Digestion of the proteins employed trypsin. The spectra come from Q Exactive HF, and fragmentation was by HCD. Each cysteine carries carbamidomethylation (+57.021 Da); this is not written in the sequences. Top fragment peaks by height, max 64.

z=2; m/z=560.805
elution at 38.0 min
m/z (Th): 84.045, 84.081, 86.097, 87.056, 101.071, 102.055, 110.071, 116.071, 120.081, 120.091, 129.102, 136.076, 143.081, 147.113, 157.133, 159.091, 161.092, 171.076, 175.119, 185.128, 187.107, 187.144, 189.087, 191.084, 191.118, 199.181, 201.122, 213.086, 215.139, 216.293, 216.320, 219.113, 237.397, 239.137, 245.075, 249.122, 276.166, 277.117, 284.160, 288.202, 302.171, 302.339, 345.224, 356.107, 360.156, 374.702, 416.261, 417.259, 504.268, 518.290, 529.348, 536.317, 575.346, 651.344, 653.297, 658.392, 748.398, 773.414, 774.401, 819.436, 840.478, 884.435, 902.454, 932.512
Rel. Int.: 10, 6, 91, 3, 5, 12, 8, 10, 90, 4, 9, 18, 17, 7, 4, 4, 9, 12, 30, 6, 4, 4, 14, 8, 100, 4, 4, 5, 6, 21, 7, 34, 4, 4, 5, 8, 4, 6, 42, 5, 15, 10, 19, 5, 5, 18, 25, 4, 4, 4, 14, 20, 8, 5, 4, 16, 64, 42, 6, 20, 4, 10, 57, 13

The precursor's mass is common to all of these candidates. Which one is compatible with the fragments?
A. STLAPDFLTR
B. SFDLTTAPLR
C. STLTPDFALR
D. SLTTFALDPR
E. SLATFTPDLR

Choose A, STLAPDFLTR.

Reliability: secure, 99%
Labelled peaks: 86.10 = immonium L/I, 120.08 = immonium F, 157.13 = int(LA-CO), 161.09 = a(2)+, 171.08 = b(2)-H2O+, 175.12 = y(1)+, 185.13 = int(LA), 187.14 = int(TL-CO), 189.09 = b(2)+, 213.09 = int(PD), 215.14 = int(TL), 276.17 = y(2)+, 284.16 = b(3)-H2O+, 302.17 = b(3)+, 360.16 = int(PDF), 374.70 = y(6)++, 536.32 = y(4)+, 651.34 = y(5)+, 748.40 = y(6)+, 819.44 = y(7)+, 932.51 = y(8)+
Likely also present: AFEDELAGLR, 2+, precursor 560.78. Ions: 219.11 = b(2)+, 288.20 = y(2)+, 345.22 = y(3)+, 416.26 = y(4)+, 529.35 = y(5)+, 773.41 = y(7)+, 902.45 = y(8)+